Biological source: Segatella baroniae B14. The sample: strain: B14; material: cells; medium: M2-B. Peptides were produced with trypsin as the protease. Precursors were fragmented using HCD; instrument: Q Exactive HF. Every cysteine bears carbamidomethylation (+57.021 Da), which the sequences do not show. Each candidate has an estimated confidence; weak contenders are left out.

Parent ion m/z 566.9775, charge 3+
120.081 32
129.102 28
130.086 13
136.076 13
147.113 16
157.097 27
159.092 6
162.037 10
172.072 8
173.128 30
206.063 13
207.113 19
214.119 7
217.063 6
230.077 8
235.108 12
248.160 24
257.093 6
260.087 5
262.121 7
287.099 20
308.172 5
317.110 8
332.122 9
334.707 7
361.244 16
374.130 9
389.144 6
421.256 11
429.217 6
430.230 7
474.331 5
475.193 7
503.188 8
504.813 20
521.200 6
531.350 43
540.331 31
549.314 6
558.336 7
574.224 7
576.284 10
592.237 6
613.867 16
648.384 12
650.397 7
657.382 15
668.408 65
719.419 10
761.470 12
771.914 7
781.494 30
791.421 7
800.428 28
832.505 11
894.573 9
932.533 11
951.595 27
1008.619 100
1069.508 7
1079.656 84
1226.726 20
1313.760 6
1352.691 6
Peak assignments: 120.081 (F immonium), 129.102 (a2), 130.086 (y1-NH3), 147.113 (y1), 157.097 (b2), 172.072 (internal-GGG), 207.113 (internal-SF-CO), 214.119 (b3), 230.077 (internal-GGD), 235.108 (internal-SF), 248.160 (y2), 260.087 (internal-GDS), 287.099 (internal-GGGD), 308.172 (internal-IHG), 317.110 (internal-GGDS), 334.707 (y6²⁺), 361.244 (y3), 421.256 (internal-GLIH), 474.331 (y4), 504.813 (y10²⁺), 531.350 (y5), 540.331 (y11²⁺), 613.867 (y12²⁺), 650.397 (y6-H2O), 657.382 (y13²⁺), 668.408 (y6), 771.914 (y16²⁺), 781.494 (y7), 791.421 (y17-H2O²⁺), 800.428 (y17²⁺), 894.573 (y8), 951.595 (y9), 1008.619 (y10), 1079.656 (y11), 1226.726 (y12), 1313.760 (y13)
Top candidate: VGGGDSFAGGLIHGLLTK (0.99)
Calculated monoisotopic mass: 1697.9101 Da
Precursor error: +0.4 ppm
Bond coverage: 16 of 17
Protein match: 2-dehydro-3-deoxygluconokinase (PBR_1316, D8DWR0)
Protein positions: 277-294
Protein's organism: Segatella baroniae
Precursor neutral mass: 1697.911 Da